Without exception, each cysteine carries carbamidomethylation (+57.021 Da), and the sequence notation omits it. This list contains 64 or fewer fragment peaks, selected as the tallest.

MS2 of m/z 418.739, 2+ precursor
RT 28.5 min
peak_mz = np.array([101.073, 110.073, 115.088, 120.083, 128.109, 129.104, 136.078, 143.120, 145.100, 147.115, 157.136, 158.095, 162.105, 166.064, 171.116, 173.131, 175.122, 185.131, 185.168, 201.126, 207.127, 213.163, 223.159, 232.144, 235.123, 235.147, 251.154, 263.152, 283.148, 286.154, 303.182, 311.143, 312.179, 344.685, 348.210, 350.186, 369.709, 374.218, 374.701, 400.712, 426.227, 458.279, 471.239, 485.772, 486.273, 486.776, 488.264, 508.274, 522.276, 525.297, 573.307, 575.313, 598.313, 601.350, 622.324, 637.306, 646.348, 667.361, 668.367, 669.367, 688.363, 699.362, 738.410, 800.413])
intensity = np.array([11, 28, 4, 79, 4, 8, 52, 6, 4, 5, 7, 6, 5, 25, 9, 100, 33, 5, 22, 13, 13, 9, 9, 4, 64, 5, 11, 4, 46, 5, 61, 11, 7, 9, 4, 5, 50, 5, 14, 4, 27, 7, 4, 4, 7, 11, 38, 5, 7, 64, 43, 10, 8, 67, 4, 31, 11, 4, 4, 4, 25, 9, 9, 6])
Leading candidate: LTFKDGR 0.80
Measured neutral mass: 835.463 Da
Assignments:
120.083: imm(F)
175.122: y(1)
158.095: y(1)-NH3
622.324: y(5)
232.144: y(2)

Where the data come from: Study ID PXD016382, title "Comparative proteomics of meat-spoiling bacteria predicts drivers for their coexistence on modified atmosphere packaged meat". Recorded for this sample: material: bacterial cells; medium: meat simulation medium; time: exponential growth phase. Digestion was done with trypsin. Run on Q Exactive HF-X, fragmented with HCD.